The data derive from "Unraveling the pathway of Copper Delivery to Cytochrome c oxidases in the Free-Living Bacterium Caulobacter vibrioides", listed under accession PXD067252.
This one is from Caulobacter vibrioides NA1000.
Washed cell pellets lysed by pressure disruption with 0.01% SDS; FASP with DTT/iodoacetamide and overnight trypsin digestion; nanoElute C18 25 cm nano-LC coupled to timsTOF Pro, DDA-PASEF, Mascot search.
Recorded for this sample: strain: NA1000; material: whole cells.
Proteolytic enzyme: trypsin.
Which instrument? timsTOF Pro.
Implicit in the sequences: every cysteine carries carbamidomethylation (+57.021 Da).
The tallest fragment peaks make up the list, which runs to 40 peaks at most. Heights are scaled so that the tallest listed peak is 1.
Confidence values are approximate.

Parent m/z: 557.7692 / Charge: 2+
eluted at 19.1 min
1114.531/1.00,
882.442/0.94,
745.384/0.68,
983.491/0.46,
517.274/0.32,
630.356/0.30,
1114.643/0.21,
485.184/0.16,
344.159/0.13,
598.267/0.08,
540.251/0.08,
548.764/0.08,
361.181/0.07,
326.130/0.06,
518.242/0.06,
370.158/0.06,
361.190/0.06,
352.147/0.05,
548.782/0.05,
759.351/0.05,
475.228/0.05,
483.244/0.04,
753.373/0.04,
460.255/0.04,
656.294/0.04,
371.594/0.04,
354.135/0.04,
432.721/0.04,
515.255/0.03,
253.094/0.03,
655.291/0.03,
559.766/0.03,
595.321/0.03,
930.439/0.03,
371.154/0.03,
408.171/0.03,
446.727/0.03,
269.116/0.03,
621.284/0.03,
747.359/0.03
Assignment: MTHDLGVADR (prob. 0.99)
Formula: C45H75N15O16S
Error: +0.1 ppm
Explained intensity: 81%
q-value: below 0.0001
Observed mass: 1113.524 Da
Order taken from the database: A8-R10
Fragment ions: 253.094 = int HD, 344.159 = y3-NH3, 352.147 = b3-H2O, 361.181 = y3, 370.158 = b3, 432.721 = y8-H2O++, 460.255 = y4, 483.244 = y9-H2O++, 485.184 = b4, 517.274 = y5, 548.764 = p-H2O++, 598.267 = b5, 630.356 = y6, 655.291 = b6, 745.384 = y7, 882.442 = y8, 983.491 = y9, 1114.531 = p